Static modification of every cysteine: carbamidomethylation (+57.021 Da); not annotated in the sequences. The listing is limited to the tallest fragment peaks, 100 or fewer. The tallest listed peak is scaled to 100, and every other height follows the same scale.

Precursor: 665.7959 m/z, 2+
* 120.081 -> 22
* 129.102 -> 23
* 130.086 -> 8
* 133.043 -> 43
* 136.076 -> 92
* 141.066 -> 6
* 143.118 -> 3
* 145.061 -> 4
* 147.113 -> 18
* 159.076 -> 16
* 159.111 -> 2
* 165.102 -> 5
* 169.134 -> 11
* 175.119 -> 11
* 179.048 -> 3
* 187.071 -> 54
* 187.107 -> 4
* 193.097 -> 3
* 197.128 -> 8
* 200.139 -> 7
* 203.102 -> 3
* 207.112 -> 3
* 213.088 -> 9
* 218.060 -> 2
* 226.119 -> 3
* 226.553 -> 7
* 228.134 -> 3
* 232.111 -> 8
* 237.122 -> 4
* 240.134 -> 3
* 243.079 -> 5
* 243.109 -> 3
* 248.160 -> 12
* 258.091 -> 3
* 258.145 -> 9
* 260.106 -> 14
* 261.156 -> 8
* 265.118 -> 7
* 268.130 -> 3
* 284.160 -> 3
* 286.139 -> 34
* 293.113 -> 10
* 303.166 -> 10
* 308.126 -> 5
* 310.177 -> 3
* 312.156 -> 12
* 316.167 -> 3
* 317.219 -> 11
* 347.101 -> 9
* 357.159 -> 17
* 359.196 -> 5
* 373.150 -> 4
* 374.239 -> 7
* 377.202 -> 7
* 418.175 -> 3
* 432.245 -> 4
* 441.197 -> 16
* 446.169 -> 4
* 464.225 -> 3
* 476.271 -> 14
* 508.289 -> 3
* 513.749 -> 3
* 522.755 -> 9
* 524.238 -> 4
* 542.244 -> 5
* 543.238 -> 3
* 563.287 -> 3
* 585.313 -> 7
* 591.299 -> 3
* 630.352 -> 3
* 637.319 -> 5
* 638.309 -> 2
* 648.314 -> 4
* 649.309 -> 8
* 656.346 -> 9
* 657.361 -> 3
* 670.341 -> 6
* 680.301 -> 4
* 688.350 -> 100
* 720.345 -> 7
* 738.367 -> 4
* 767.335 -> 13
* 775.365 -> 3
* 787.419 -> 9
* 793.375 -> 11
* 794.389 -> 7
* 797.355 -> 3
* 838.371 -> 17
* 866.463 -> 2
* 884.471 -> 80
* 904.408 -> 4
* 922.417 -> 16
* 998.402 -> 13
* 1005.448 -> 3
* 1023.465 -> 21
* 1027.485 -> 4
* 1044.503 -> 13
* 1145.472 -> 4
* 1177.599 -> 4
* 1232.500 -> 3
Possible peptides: {"SGYTEETMDGIK": "confident, 98%"}
Elemental formula: C55H87N13O23S
Theoretical neutral mass: 1329.5758 Da
Bond coverage: 8 of 11
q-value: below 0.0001
Termini: one end was not made by the enzyme
Residues whose order the peaks leave open: S1-G2, E6-T7, G10-I11
Annotated peaks: 147.11 -> y_1; 317.22 -> y_3; 432.25 -> y_4; 563.29 -> y_5; 793.38 -> y_7; 922.42 -> y_8; 1023.47 -> y_9; 145.06 -> b_2; 308.13 -> b_3; 129.10 -> y_1-H2O; 130.09 -> y_1-NH3; 775.37 -> y_7-H2O; 904.41 -> y_8-H2O; 1005.45 -> y_9-H2O; 136.08 -> imm Y

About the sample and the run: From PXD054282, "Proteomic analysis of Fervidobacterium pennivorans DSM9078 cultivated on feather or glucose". The sample comes from Fervidobacterium pennivorans DSM 9078. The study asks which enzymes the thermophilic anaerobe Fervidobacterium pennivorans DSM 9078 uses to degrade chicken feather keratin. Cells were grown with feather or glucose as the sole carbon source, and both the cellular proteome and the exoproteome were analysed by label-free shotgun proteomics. The sample: strain: DSM 9078; genome: CP003260. Digestion of the proteins employed trypsin. The spectra were recorded on Orbitrap Exploris 480.